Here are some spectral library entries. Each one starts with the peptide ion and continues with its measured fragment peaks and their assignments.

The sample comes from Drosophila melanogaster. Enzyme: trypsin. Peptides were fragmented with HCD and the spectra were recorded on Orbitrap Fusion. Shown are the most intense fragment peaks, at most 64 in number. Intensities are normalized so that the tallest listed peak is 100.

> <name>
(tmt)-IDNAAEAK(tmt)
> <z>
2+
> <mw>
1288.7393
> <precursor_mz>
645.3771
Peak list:
158.09/3.0
173.15/3.2
175.09/9.7
175.12/15.0
176.16/4.9
186.15/4.2
188.16/5.9
200.10/2.9
230.17/100.0 whole tag
273.21/6.8
301.21/7.8
315.26/20.7 a1
342.16/9.1
343.25/19.5 b1
343.69/2.9
359.18/4.4
360.17/8.4
360.28/3.1
376.28/23.2 y1
377.19/3.7
415.25/6.7
447.31/31.6 y2
458.28/45.2 b2
459.24/2.6
475.31/2.6
486.29/7.5
544.33/3.9 a3
572.33/18.5 b3
576.36/15.7 y3
587.34/4.1
615.33/21.8
615.37/10.9 a4
636.37/5.3 prec-H2O++
636.84/2.6
636.87/11.7 prec-NH3++
643.36/19.7 b4
647.39/18.2 y4
675.36/11.0
686.37/15.3
686.40/4.3 a5
703.40/3.8
714.40/17.5 b5
718.43/11.0 y5
786.43/5.4
814.43/24.2
832.47/24.4 y6
843.44/25.3 b6
875.44/3.2
913.50/6.0
914.48/10.3 b7
932.49/5.3
947.50/21.3 y7
989.48/5.7
1060.52/4.3
1060.59/8.2
1114.60/3.5
1115.60/3.6
1117.61/3.9
1131.56/7.2
1131.62/9.6
1132.56/14.1
1132.62/30.2
1134.56/13.9
1134.63/29.3
//
How sure: confident, 99%

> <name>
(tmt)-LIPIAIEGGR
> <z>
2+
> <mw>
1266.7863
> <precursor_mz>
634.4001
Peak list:
157.13/1.9 IA-CO internal
158.09/8.4 y1-NH3
172.11/1.7
175.12/13.0 y1
175.16/1.4
176.16/3.3
183.15/6.7 IP-CO internal
185.13/2.5 IA internal
188.16/3.3
211.14/6.6 IP internal
215.11/3.4 y2-NH3
229.19/1.4
230.17/53.2 whole tag
232.14/1.6 y2
243.13/1.4 IE internal
254.12/1.3
272.14/7.8 y3-NH3
277.20/4.1
282.18/17.3 PIA internal
289.16/31.5 y3
315.26/33.9 a1
340.16/1.7
342.25/1.8
342.27/4.9
343.25/91.9 b1
367.27/5.4
369.26/1.7
383.17/1.7
395.27/9.2 IPIA internal
401.18/4.8 y4-NH3
406.73/1.3 y8++
412.35/1.3
418.20/4.4 y4
428.34/15.0 a2
455.34/1.3
456.34/63.2 b2
496.31/1.5
508.35/1.6
514.26/2.2 y5-NH3
524.31/5.1 PIAIE internal
531.29/4.0 y5
553.39/2.5 b3
585.30/2.1 y6-NH3
602.33/9.2 y6
625.40/1.7 prec-H2O++
638.48/3.0 a4
666.48/14.0 b4
709.52/2.4 a5
715.41/5.1 y7
737.51/27.1 b5
752.43/2.6
794.45/2.8 y8-H2O
795.44/7.8 y8-NH3
812.46/100.0 y8
850.60/6.2 b6
908.52/1.4 y9-NH3
925.55/26.9 y9
979.64/4.5 b7
1038.63/10.9
1092.64/2.7
1093.64/2.8
1095.65/1.6
1109.67/23.0
1110.67/44.0
//
How sure: confident, 99%

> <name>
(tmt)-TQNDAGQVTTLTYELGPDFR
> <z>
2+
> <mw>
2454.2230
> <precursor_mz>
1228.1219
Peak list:
120.08/3.0 imm(F)
121.60/2.1
133.89/2.7
145.85/2.6
149.57/3.2
151.53/2.7
158.09/3.5 y1-NH3
158.82/2.8
166.12/3.6
166.78/3.1
172.94/2.7
175.12/23.7 y1
175.16/3.0
176.16/5.0
180.20/3.0
188.16/4.7
190.10/3.4
191.62/2.9
191.70/3.5
204.35/3.0
230.17/49.3 whole tag
234.83/3.7
248.18/5.7
265.04/3.6
288.20/4.2
303.22/5.2 a1
305.16/3.8 y2-NH3
308.50/3.5
322.19/100.0 y2
331.22/20.8 b1
363.00/3.6
376.27/6.8
415.25/4.2
431.28/5.1 a2
459.27/12.4 b2
545.32/6.8 a3
572.23/3.7
573.32/4.7 b3
574.26/6.1 y5-NH3
591.29/6.1 y5
631.06/4.0
688.35/47.8 b4
704.37/3.7 y6
734.37/4.5
759.38/12.7 b5
816.40/4.6 b6
882.18/4.0
915.83/4.5
916.47/7.0 a7
944.46/26.8 b7
996.48/4.8 y8
1098.53/4.2
1184.86/3.7
1230.65/4.0
1412.71/7.2 y12
1697.85/5.0
1768.88/5.9
//
How sure: confident, 99%

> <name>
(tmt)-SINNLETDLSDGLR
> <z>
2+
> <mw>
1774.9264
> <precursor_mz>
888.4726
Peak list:
143.12/3.9
158.09/7.5 y1-NH3
173.15/3.0
175.12/31.2 y1
176.16/3.8
186.15/3.0
188.16/4.8
230.17/49.1 whole tag
248.18/2.8
260.09/3.1 SDG internal
271.18/3.7 y2-NH3
273.21/7.3
288.20/4.0 y2
289.21/11.6 a1
299.19/2.9
310.19/5.2
317.20/35.4 b1
328.20/5.9 y3-NH3
345.22/100.0 y3
376.28/7.6
381.16/6.3
402.29/11.8 a2
412.28/7.2 b2-H2O
430.29/15.2 b2
443.22/4.7 y4-NH3
460.25/3.6 y4
516.33/3.5 a3
530.26/2.7 y5-NH3
544.33/15.1 b3
547.28/5.1 y5
561.36/3.0
623.29/3.0
630.38/6.0 a4
633.30/6.2
658.37/30.3 b4
660.37/49.4 y6
743.46/8.5 a5
771.46/16.1 b5
775.39/4.1 y7
872.50/3.6 a6
876.44/11.7 y8
879.46/6.3 prec-H2O++
879.96/13.5 prec-NH3++
900.50/17.2 b6
1001.55/4.6 b7
1005.48/7.0 y9
1098.56/2.7 b8-H2O
1099.55/5.8 b8-NH3
1116.57/28.0 b8
1215.58/2.5 y11-NH3
1229.65/3.8 b9
1232.61/5.5 y11
1329.63/3.1 y12-NH3
1346.65/10.2 y12
1414.69/2.6 b11-NH3
1431.71/8.6 b11
1459.74/4.3 y13
1546.77/4.6
1600.79/2.7
1601.79/3.9
1603.79/3.3
1617.80/5.0
1618.81/12.5
1620.81/13.0
//
How sure: confident, 99%

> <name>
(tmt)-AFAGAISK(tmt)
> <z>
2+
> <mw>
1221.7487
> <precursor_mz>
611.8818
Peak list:
120.08/1.8 imm(F)
173.15/3.0
175.16/2.7
176.16/4.9
186.15/4.0
188.16/6.9
219.11/1.3 FA internal
229.17/2.4
230.17/100.0 whole tag
273.21/32.8 a1
276.13/2.9 FAG internal
300.20/1.4
301.21/63.3 b1
305.18/1.5
306.18/1.2
308.19/1.3
313.24/1.6
319.18/1.6
330.27/1.6
347.17/4.1 FAGA internal
373.19/1.3
376.28/24.5 y1
418.21/1.4
420.28/16.7 a2
432.26/1.3
445.30/1.7 y2-H2O
448.28/46.3 b2
463.31/52.9 y2
491.32/8.9 a3
519.31/29.4 b3
546.33/1.5
547.33/1.8
549.33/1.3
576.34/28.3 b4
576.39/25.5 y3
596.88/1.2
602.37/3.2
602.88/4.5 prec-H2O++
617.36/1.1
618.36/1.5
619.38/14.6 a5
647.37/55.6 b5
647.43/12.1 y4
701.44/2.3
704.45/40.4 y5
732.46/6.3 a6
760.46/29.9 b6
764.43/1.5
765.43/2.2
767.44/1.7
775.49/34.1 y6
819.49/1.2 a7
829.48/1.4 b7-H2O
847.49/11.0 b7
865.50/7.6
904.55/1.2 y7-H2O
908.50/1.3
912.52/1.2
922.56/33.4 y7
993.60/16.2
1047.62/2.6
1064.63/28.5
1065.63/53.3
1067.64/42.0
//
How sure: confident, 99%

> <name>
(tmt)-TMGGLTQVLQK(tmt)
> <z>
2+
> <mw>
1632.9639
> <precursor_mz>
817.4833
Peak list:
173.15/4.1
175.12/8.7
176.16/6.7
186.15/4.5
188.16/6.6
230.11/3.4 TQ internal
230.17/100.0 whole tag
248.18/5.4
287.19/5.2
288.20/12.7
303.22/9.6 a1
315.26/5.0
329.18/4.4 TQV internal
331.22/25.7 b1
343.25/9.4
376.28/47.9 y1
430.29/12.7
434.26/5.9 a2
458.28/5.2
462.26/12.2 b2
487.31/6.1 y2-NH3
504.33/24.6 y2
515.37/6.5
519.28/8.1 b3
543.37/16.5
576.30/17.9 b4
617.42/28.5 y3
656.45/14.8
661.39/11.5 a5
689.38/19.2 b5
693.38/3.7
703.41/3.8
704.41/5.1
716.49/13.9 y4
746.41/3.1
757.50/5.0
772.42/3.3 b6-H2O
785.50/10.7
790.43/15.0 b6
795.98/6.5
807.46/4.0
808.98/6.7 prec-NH3++
844.55/7.1 y5
890.50/5.2 a7
900.48/5.9 b7-H2O
918.49/29.6 b7
930.46/4.7
931.46/8.1
945.59/10.3 y6
989.56/4.6 a8
1017.56/22.4 b8
1115.70/3.0 y8
1116.70/3.1 y8 iso1
1130.64/10.8 b9
1172.72/7.3 y9
1173.72/7.6 y9 iso1
1258.70/4.8 b10
1259.70/6.2 b10 iso1
1303.76/5.4 y10
1304.76/6.8 y10 iso1
1405.81/5.1
1475.84/5.6
1476.84/15.8
1477.84/18.7
//
How sure: probable, 90%